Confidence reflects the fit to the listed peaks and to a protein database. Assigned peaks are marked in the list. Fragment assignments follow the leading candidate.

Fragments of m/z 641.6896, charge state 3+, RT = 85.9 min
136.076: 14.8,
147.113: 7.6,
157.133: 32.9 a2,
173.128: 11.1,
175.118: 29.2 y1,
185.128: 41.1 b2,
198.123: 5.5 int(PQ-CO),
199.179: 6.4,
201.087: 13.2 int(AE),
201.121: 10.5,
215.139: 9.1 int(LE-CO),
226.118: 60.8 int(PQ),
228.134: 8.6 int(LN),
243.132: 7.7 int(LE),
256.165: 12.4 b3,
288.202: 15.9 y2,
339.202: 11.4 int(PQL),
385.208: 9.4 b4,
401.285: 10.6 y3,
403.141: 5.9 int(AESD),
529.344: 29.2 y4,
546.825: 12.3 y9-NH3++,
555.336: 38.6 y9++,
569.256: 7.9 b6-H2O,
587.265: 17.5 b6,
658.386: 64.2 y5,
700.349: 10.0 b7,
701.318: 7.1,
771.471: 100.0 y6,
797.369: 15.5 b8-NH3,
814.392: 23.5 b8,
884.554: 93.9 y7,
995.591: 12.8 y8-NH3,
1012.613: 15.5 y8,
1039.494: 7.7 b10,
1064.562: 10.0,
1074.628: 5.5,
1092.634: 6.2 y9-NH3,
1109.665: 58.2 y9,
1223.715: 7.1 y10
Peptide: LAAESDLNPQLLEQLLR
Conf.: very high, 99%
Elemental formula: C84H143N23O28; Theoretical neutral mass: 1922.0473 Da; Mass error: -0.2 ppm; Bonds covered: 14 of 16; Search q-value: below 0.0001; Organism: Nasonia vitripennis; Measured neutral mass: 1922.047 Da; Residues the ladder does not order: L1-A2, S5-D6

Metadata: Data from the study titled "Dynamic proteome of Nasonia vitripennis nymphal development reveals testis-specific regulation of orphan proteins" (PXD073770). Species: Nasonia vitripennis. The protease here was trypsin. These spectra were measured on Q Exactive HF.